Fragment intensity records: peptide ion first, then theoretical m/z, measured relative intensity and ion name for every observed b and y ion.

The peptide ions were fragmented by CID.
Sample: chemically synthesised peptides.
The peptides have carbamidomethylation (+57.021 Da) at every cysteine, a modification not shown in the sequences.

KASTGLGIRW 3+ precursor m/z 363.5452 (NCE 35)
	144.09 [6] (b3(2+))
	181.10 [2] (y2(2+))
	200.14 [10] (b2)
	205.10 [45] (y1)
	223.12 [5] (b5(2+))
	237.64 [62] (y3(2+))
	266.16 [999] (y4(2+))
	279.67 [307] (b6(2+))
	287.17 [3] (b3)
	308.18 [232] (b7(2+))
	322.70 [112] (y5(2+))
	351.21 [114] (y6(2+))
	361.20 [1] (y2)
	388.22 [10] (b4)
	442.77 [152] (b9(2+))
	445.24 [671] (b5)
	445.25 [671] (y8(2+))
	474.28 [202] (y3)
	480.77 [14] (y9(2+))
	531.30 [900] (y4)
	558.32 [437] (b6)
	615.35 [95] (b7)
	644.39 [9] (y5)
	701.41 [1] (y6)

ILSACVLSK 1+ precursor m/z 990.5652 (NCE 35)
	314.21 [16] (b3)
	347.23 [152] (y3)
	385.24 [48] (b4)
	446.30 [240] (y4)
	545.28 [99] (b5)
	606.33 [386] (y5)
	644.34 [823] (b6)
	677.37 [333] (y6)
	757.43 [330] (b7)
	764.40 [999] (y7)
	844.46 [225] (b8)
	877.48 [103] (y8)

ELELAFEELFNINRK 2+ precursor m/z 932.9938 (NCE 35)
	303.21 [33] (y2)
	372.18 [123] (b3)
	417.26 [167] (y3)
	485.26 [33] (b4)
	517.29 [28] (y8(2+))
	530.34 [136] (y4)
	556.30 [136] (b5)
	581.81 [23] (y9(2+))
	644.38 [556] (y5)
	655.35 [134] (y10(2+))
	690.87 [242] (y11(2+))
	703.37 [113] (b6)
	747.41 [273] (y12(2+))
	791.45 [699] (y6)
	811.93 [420] (y13(2+))
	832.41 [155] (b7)
	859.94 [105] (b14(2+))
	868.47 [232] (y14(2+))
	904.54 [694] (y7)
	961.45 [213] (b8)
	1033.58 [680] (y8)
	1074.54 [172] (b9)
	1162.62 [722] (y9)
	1221.60 [124] (b10)
	1309.69 [999] (y10)
	1335.65 [37] (b11)
	1380.73 [574] (y11)
	1448.73 [65] (b12)
	1493.81 [87] (y12)
	1562.77 [14] (b13)
	1622.85 [51] (y13)
	1718.87 [78] (b14)
	1735.94 [2] (y14)

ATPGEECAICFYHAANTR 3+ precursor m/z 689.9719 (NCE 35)
	266.65 [3] (y5(2+))
	270.14 [1] (b3)
	276.17 [1] (y2)
	327.17 [4] (b4)
	335.17 [11] (y6(2+))
	390.21 [5] (y3)
	416.71 [4] (y7(2+))
	456.21 [15] (b5)
	461.25 [9] (y4)
	490.24 [20] (y8(2+))
	532.28 [21] (y5)
	570.26 [36] (y9(2+))
	585.25 [6] (b6)
	626.80 [55] (y10(2+))
	662.32 [29] (y11(2+))
	742.33 [50] (y12(2+))
	745.28 [9] (b7)
	804.33 [4] (b14(2+))
	806.85 [91] (y13(2+))
	816.32 [1] (b8)
	839.85 [2] (b15(2+))
	871.37 [14] (y14(2+))
	899.89 [86] (y15(2+))
	929.40 [12] (b9)
	947.40 [6] (b17(2+))
	948.41 [999] (y16(2+))
	979.47 [6] (y8)
	1139.51 [2] (y9)
	1236.50 [6] (b11)
	1252.59 [2] (y10)

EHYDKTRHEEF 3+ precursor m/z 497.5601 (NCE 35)
	166.09 [304] (y1)
	267.11 [65] (b2)
	295.13 [25] (y2)
	337.15 [15] (b5(2+))
	359.17 [2] (y5(2+))
	387.67 [27] (b6(2+))
	409.69 [43] (y6(2+))
	424.17 [56] (y3)
	430.17 [95] (b3)
	465.73 [47] (b7(2+))
	473.74 [422] (y7(2+))
	531.25 [252] (y8(2+))
	534.25 [59] (b8(2+))
	545.20 [47] (b4)
	561.23 [22] (y4)
	598.78 [43] (b9(2+))
	612.79 [999] (y9(2+))
	663.30 [399] (b10(2+))
	673.29 [52] (b5)
	681.32 [167] (y10(2+))
	717.33 [11] (y5)
	818.38 [5] (y6)
	930.44 [5] (b7)
	946.47 [4] (y7)

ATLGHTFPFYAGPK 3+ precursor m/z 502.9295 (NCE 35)
	147.11 [1] (y1)
	173.09 [61] (b2)
	240.63 [1] (b5(2+))
	244.17 [3] (y2)
	268.15 [38] (y5(2+))
	286.18 [2] (b3)
	291.16 [1] (b6(2+))
	301.19 [15] (y3)
	341.68 [45] (y6(2+))
	343.20 [5] (b4)
	364.69 [107] (b7(2+))
	372.22 [21] (y4)
	390.21 [435] (y7(2+))
	413.22 [74] (b8(2+))
	463.74 [12] (y8(2+))
	480.26 [13] (b5)
	486.75 [43] (b9(2+))
	514.27 [6] (y9(2+))
	535.29 [62] (y5)
	568.28 [18] (b10(2+))
	581.30 [2] (b6)
	582.80 [15] (y10(2+))
	603.80 [18] (b11(2+))
	611.31 [163] (y11(2+))
	632.31 [6] (b12(2+))
	667.85 [999] (y12(2+))
	680.84 [7] (b13(2+))
	682.36 [47] (y6)
	718.37 [81] (y13(2+))
	728.37 [157] (b7)
	779.41 [218] (y7)
	825.43 [1] (b8)
	926.48 [3] (y8)
	972.49 [4] (b9)
	1027.52 [2] (y9)
	1135.56 [1] (b10)

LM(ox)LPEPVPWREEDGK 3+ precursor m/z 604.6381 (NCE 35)
	204.13 [30] (y2)
	261.13 [156] (b2)
	289.13 [9] (y5(2+))
	319.16 [11] (y3)
	367.18 [2] (y6(2+))
	374.21 [159] (b3)
	448.20 [11] (y4)
	471.26 [11] (b4)
	508.74 [91] (y8(2+))
	558.28 [8] (y9(2+))
	600.31 [4] (b5)
	618.33 [5] (b10(2+))
	671.33 [23] (y11(2+))
	682.86 [23] (b11(2+))
	697.36 [11] (b6)
	719.85 [762] (y12(2+))
	733.35 [11] (y6)
	747.38 [27] (b12(2+))
	776.39 [999] (y13(2+))
	796.43 [28] (b7)
	804.89 [126] (b13(2+))
	833.40 [62] (b14(2+))
	849.91 [55] (y14(2+))
	893.48 [5] (b8)
	919.43 [6] (y7)
	1016.48 [34] (y8)
	1079.56 [4] (b9)
	1115.55 [1] (y9)
	1212.60 [9] (y10)
	1235.66 [18] (b10)

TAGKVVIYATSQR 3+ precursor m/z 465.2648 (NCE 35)
	152.09 [3] (y2(2+))
	173.09 [194] (b2)
	175.12 [95] (y1)
	179.61 [1] (b4(2+))
	229.14 [12] (b5(2+))
	230.11 [11] (b3)
	246.13 [114] (y4(2+))
	278.68 [68] (b6(2+))
	281.65 [138] (y5(2+))
	303.18 [162] (y2)
	335.22 [434] (b7(2+))
	358.21 [79] (b4)
	363.18 [553] (y6(2+))
	390.21 [558] (y3)
	416.75 [522] (b8(2+))
	419.72 [72] (y7(2+))
	452.27 [989] (b9(2+))
	457.28 [431] (b5)
	469.26 [35] (y8(2+))
	491.26 [999] (y4)
	502.79 [393] (b10(2+))
	546.31 [126] (b11(2+))
	556.35 [359] (b6)
	562.29 [573] (y5)
	582.84 [29] (y10(2+))
	610.34 [80] (b12(2+))
	611.35 [773] (y11(2+))
	669.43 [829] (b7)
	725.36 [224] (y6)
	832.49 [243] (b8)
	838.44 [3] (y7)
	903.53 [80] (b9)
	937.51 [2] (y8)
	1004.58 [5] (b10)
	1036.58 [1] (y9)
	1091.61 [1] (b11)

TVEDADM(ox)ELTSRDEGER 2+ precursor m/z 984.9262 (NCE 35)
	304.16 [14] (y2)
	330.17 [7] (b3)
	361.18 [230] (y3)
	445.19 [10] (b4)
	475.22 [33] (y8(2+))
	490.23 [793] (y4)
	516.23 [24] (b5)
	596.28 [103] (y10(2+))
	605.25 [97] (y5)
	631.26 [64] (b6)
	669.80 [999] (y11(2+))
	727.31 [71] (y12(2+))
	740.32 [21] (b13(2+))
	761.35 [47] (y6)
	762.83 [784] (y13(2+))
	778.29 [16] (b7)
	820.35 [209] (y14(2+))
	833.35 [39] (b15(2+))
	848.39 [35] (y7)
	884.87 [50] (y15(2+))
	907.33 [53] (b8)
	949.43 [166] (y8)
	1020.42 [7] (b9)
	1062.52 [127] (y9)
	1121.47 [20] (b10)
	1191.56 [29] (y10)
	1208.50 [12] (b11)
	1338.60 [41] (y11)
	1364.60 [42] (b12)
	1453.62 [8] (y12)
	1479.63 [514] (b13)
	1608.67 [166] (b14)
	1794.73 [80] (b16)

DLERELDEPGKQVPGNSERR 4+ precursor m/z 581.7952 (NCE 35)
	166.11 [27] (y2(2+))
	175.12 [62] (y1)
	183.10 [19] (y4(3+))
	229.12 [39] (b2)
	240.12 [18] (y6(3+))
	272.48 [36] (y7(3+))
	274.15 [15] (y4(2+))
	305.50 [8] (y8(3+))
	322.16 [32] (b5(2+))
	331.17 [73] (y5(2+))
	331.22 [73] (y2)
	348.18 [15] (y9(3+))
	358.16 [12] (b3)
	390.88 [68] (y10(3+))
	408.21 [208] (y7(2+))
	409.89 [62] (y11(3+))
	428.21 [16] (b11(3+))
	442.24 [999] (y12(3+))
	457.74 [173] (y8(2+))
	470.90 [72] (b12(3+))
	485.26 [440] (y13(3+))
	500.73 [101] (b8(2+))
	503.92 [49] (b13(3+))
	514.26 [88] (b4)
	521.77 [498] (y9(2+))
	523.60 [183] (y14(3+))
	547.29 [96] (y4)
	549.26 [304] (b9(2+))
	555.28 [240] (b15(3+))
	561.29 [451] (y15(3+))
	577.77 [2] (b10(2+))
	585.82 [52] (y10(2+))
	593.30 [63] (b16(3+))
	604.31 [58] (y16(3+))
	614.33 [381] (y11(2+))
	622.31 [71] (b17(3+))
	641.82 [138] (b11(2+))
	643.30 [203] (b5)
	661.34 [111] (y5)
	662.86 [355] (y12(2+))
	665.32 [504] (b18(3+))
	699.35 [330] (y18(3+))
	705.85 [49] (b12(2+))
	717.35 [60] (b19(3+))
	718.36 [235] (y6)
	727.38 [82] (y13(2+))
	737.05 [96] (y19(3+))
	755.38 [145] (b13(2+))
	756.39 [145] (b6)
	784.89 [67] (y14(2+))
	803.91 [37] (b14(2+))
	815.41 [56] (y7)
	841.43 [26] (y15(2+))
	871.42 [611] (b7)
	889.44 [12] (b16(2+))
	905.96 [17] (y16(2+))
	914.48 [18] (y8)
	932.96 [7] (b17(2+))
	984.01 [18] (y17(2+))
	997.48 [79] (b18(2+))
	1000.46 [339] (b8)
	1042.54 [5] (y9)
	1048.53 [4] (y18(2+))
	1075.53 [2] (b19(2+))
	1097.51 [3] (b9)
	1154.53 [24] (b10)
	1282.63 [9] (b11)
	1410.69 [1] (b12)
	1509.75 [2] (b13)

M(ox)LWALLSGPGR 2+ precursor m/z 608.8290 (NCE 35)
	175.12 [56] (y1)
	232.14 [13] (y2)
	237.13 [6] (y5(2+))
	261.13 [88] (b2)
	329.19 [230] (y3)
	350.21 [35] (y7(2+))
	386.21 [999] (y4)
	447.21 [351] (b3)
	473.25 [804] (y5)
	518.24 [311] (b4)
	535.31 [83] (y10(2+))
	586.33 [911] (y6)
	631.33 [470] (b5)
	699.41 [418] (y7)
	744.41 [610] (b6)
	770.45 [524] (y8)
	831.44 [650] (b7)
	888.46 [74] (b8)
	956.53 [407] (y9)
	985.52 [19] (b9)
	1042.54 [132] (b10)
	1069.62 [15] (y10)